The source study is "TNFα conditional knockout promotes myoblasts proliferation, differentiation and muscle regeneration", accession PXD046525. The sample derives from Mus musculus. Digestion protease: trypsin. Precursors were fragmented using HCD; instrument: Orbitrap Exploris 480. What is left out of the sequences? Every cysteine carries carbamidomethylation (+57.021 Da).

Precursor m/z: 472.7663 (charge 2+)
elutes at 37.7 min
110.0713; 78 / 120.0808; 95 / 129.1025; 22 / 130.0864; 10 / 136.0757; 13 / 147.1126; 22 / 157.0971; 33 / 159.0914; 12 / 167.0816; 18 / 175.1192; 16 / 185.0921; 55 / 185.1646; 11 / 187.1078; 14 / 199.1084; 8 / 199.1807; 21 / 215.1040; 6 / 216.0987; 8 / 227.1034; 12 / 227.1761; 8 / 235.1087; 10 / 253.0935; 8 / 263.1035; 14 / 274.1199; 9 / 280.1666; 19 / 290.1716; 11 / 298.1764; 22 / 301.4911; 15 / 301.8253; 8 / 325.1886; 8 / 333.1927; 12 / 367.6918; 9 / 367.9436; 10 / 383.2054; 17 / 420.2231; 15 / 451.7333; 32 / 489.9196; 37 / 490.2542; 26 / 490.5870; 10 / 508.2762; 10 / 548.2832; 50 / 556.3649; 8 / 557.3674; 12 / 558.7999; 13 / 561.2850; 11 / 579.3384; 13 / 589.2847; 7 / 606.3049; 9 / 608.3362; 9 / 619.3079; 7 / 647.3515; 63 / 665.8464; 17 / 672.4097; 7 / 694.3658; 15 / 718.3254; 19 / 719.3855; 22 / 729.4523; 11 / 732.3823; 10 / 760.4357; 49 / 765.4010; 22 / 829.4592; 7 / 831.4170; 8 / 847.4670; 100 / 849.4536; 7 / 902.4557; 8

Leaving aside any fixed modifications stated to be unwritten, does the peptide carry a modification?
None.

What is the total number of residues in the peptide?
Length: 9 residues.

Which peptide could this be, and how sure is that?
  PSIVGASWK (prob. 99%)

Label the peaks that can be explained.
y(1)-H2O = 129.1025, y(1)-NH3 = 130.0864, y(1) = 147.1126, a(2) = 157.0971, Imm-W = 159.0914, b(2)-H2O = 167.0816, b(2) = 185.0921, int GAS = 216.0987, b(3)-H2O = 280.1666, b(3) = 298.1764, y(2) = 333.1927, y(3) = 420.2231, y(5) = 548.2832, y(6) = 647.3515, y(7) = 760.4357, y(8)-H2O = 829.4592, y(8) = 847.4670

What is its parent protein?
Fatty acyl-CoA reductase 1 (Far1, Q922J9), residues 229 to 237.

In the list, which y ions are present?
y1, y2, y3, y5, y6, y7 and y8.

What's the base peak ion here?
m/z 847.4670 is labelled y(8), which refers to the last 8 residues (SIVGASWK), charge 1+.

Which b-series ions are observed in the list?
b2 and b3.